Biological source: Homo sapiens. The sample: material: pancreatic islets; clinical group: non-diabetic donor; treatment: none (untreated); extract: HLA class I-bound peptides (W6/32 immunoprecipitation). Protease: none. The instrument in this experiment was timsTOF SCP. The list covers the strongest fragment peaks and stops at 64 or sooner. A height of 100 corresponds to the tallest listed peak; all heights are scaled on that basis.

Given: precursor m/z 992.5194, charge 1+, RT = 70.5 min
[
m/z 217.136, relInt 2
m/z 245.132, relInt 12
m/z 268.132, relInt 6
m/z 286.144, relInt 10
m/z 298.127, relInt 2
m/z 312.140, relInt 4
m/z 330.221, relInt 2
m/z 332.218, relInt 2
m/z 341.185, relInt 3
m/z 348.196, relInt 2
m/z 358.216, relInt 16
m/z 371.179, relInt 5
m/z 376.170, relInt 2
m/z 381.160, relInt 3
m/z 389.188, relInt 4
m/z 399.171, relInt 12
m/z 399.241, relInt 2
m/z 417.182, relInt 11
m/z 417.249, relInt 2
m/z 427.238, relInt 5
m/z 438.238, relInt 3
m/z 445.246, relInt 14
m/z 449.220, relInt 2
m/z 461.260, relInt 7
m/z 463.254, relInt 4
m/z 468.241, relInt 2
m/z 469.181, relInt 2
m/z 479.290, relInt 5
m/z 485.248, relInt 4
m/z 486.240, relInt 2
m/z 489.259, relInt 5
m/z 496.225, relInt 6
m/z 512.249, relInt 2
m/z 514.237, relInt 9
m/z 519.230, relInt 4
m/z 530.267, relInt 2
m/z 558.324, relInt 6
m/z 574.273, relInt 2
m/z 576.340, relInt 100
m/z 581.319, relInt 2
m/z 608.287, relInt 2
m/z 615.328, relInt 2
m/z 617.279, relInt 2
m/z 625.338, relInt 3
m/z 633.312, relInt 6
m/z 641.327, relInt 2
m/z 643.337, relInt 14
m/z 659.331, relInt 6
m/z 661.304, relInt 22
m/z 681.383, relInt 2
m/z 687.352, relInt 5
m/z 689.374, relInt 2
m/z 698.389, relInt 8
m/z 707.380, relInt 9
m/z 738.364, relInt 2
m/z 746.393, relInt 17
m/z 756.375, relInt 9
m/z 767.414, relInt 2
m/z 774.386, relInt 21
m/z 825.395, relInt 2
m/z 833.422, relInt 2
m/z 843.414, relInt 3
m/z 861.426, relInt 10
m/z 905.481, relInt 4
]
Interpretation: SPTMPFLSL
Chance of being right: 99%
Could also be: nothing close
Mods: none | Elemental formula: C46H73N9O13S | Calculated mass: 991.5049 Da | Mass error: +7.3 ppm | Explained intensity: 74% | Backbone bonds with an ion: 7 of 8 | Protein match: TIR domain-containing adapter molecule 1 (TICAM1, Q8IUC6) | Protein's organism: Homo sapiens
Peaks accounted for: 332.218 (y3) | 479.290 (y4) | 576.340 (y5) | 707.380 (y6) | 905.481 (y8) | 286.144 (b3) | 417.182 (b4) | 514.237 (b5) | 661.304 (b6) | 774.386 (b7) | 861.426 (b8) | 558.324 (y5-H2O) | 689.374 (y6-H2O) | 399.171 (b4-H2O) | 496.225 (b5-H2O) | 756.375 (b7-H2O) | 843.414 (b8-H2O) | 389.188 (a4) | 486.240 (a5) | 633.312 (a6) | 746.393 (a7) | 833.422 (a8) | 217.136 (internal PF-CO) | 245.132 (internal PF) | 348.196 (internal FLS) | 358.216 (internal PFL) | 376.170 (internal MPF) | 445.246 (internal PFLS) | 489.259 (internal MPFL) | 574.273 (internal PTMPF) | 687.352 (internal PTMPFL)